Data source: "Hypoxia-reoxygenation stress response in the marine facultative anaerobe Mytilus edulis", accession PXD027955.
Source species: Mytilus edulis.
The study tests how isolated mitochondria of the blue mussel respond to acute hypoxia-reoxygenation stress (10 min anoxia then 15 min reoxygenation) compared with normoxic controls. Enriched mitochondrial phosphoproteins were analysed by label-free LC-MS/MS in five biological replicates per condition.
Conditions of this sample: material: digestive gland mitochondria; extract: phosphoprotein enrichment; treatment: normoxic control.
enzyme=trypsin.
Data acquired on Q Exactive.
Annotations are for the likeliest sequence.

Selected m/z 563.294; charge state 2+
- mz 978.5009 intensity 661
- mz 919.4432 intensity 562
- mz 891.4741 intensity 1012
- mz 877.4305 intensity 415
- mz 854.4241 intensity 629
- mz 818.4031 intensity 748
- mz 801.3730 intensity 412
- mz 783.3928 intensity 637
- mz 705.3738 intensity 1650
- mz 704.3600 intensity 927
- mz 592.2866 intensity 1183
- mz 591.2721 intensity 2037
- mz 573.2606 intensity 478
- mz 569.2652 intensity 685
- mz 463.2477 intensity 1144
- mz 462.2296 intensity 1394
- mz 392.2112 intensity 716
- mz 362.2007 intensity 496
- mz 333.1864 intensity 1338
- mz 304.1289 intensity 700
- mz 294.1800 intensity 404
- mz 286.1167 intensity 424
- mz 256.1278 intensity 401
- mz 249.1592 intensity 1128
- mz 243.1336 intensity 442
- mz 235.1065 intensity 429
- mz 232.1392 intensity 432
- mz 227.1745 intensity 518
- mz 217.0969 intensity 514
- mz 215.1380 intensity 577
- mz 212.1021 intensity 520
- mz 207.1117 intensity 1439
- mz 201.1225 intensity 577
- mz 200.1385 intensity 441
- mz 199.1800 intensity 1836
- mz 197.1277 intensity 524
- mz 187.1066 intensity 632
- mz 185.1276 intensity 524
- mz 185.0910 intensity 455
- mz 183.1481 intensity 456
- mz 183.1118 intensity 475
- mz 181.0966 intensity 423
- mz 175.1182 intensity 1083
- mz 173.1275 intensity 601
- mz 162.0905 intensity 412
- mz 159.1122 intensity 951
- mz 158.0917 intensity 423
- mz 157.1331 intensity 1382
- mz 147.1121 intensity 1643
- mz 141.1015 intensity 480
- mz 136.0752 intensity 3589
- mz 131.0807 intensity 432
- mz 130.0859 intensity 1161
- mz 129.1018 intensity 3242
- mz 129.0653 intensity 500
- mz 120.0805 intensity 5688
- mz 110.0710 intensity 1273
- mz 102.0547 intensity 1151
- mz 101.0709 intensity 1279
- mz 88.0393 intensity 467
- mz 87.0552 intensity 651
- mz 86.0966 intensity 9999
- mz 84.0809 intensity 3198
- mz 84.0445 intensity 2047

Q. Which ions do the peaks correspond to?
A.
| m/z | ion |
|---|---|
| 147.1121 | y1 +K |
| 392.2112 | y4 +GTS |
| 463.2477 | y5 +A |
| 592.2866 | y6 +E |
| 705.3738 | y7 +L |
| 891.4741 | y9 +SV |
| 978.5009 | y10 +S |
| 235.1065 | b2 +FS |
| 129.1018 | y1-18 |
| 130.0859 | y1-17 |
| 217.0969 | b2-18 |
| 304.1289 | b3-18 |
| 207.1117 | a2 |
| 84.0445 | immonium E-18 |
| 84.0809 | immonium K-17 |
| 86.0966 | immonium L/I |
| 102.0547 | immonium E |
| 120.0805 | immonium F |

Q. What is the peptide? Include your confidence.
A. FSSVLEAGTSK - very high, 99%
Likely also present: ILGQQTQTNLEETGR (3+, m/z 563.29): y1 175.1182, b2 227.1745, y2 232.1392, y3 333.1864, y4 462.2296, y5 591.2721, y8 919.4432